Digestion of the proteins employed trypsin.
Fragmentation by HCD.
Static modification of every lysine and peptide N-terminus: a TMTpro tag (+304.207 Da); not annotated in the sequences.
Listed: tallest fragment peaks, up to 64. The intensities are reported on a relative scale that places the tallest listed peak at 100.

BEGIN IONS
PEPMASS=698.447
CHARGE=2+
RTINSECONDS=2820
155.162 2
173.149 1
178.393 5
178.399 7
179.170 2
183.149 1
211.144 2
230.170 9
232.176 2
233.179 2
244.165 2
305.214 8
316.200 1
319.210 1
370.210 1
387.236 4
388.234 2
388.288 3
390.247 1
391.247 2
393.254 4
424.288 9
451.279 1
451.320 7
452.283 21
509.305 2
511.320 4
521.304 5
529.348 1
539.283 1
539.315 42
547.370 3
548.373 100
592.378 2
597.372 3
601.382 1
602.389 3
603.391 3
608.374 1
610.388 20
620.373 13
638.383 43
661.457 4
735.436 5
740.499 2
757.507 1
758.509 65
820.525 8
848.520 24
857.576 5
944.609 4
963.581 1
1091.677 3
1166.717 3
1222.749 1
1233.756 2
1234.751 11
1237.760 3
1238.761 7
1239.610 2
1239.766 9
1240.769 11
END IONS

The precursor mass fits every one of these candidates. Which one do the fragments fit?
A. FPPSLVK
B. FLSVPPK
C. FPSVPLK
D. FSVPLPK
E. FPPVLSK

D (FSVPLPK).

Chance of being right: 0.99
Peak assignments: y1 451.320, y2 548.373, y3 661.457, y4 758.509, y5 857.576, y6 944.609, b1 452.283, b2 539.315, b3 638.383, b4 735.436, b5 848.520, y4-H2O 740.499, b2-H2O 521.304, b3-H2O 620.373, a1 424.288, a2 511.320, a3 610.388, a5 820.525, internal PL-CO 183.149, internal PL 211.144, cleaved tag 305.214